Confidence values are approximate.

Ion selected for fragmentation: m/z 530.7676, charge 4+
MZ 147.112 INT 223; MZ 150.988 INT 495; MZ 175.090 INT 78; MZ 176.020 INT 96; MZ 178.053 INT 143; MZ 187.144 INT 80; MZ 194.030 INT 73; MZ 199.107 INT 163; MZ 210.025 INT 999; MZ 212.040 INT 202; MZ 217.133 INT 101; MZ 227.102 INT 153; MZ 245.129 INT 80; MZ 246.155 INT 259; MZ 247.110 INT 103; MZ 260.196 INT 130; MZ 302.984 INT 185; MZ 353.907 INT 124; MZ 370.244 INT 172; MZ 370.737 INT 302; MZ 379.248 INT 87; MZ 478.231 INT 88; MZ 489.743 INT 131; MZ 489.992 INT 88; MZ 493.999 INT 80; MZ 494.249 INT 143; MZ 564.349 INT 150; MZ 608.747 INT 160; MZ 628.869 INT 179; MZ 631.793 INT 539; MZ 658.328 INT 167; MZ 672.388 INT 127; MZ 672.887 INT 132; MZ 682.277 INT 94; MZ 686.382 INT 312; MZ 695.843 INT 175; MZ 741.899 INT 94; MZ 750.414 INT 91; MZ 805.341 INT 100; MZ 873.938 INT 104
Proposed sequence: FPESC(+57.02)QDEVRDQKQLLK
Reliability: 0.99
Close rivals: none close
Modified residues: carbamidomethylation on C5
Molecular formula: C90H146N26O31S
Calculated mass: 2119.0368 Da
Explained intensity: 36%
Backbone bonds with an ion: 11 of 16
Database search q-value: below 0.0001
Precursor neutral mass: 2119.041 Da
Order taken from the database: S4-C5, V9-D11, Q12-Q14
Fragment matches:
147.112  y1
187.144  y3^2
217.133  a2
245.129  b2
260.196  y2
370.244  internal KQL
370.737  y6-17^2
379.248  y6^2
493.999  y16^4
494.249  y16^4 iso1
564.349  y9^2
628.869  y10^2
658.328  y16^3
682.277  b11^2
686.382  y11^2
741.899  y12-17^2
750.414  y12^2
873.938  y14^2

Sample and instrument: Species listed for the study: Homo sapiens and Mus musculus. The proteins underwent trypsin digestion. Acquisition instrument: Q Exactive.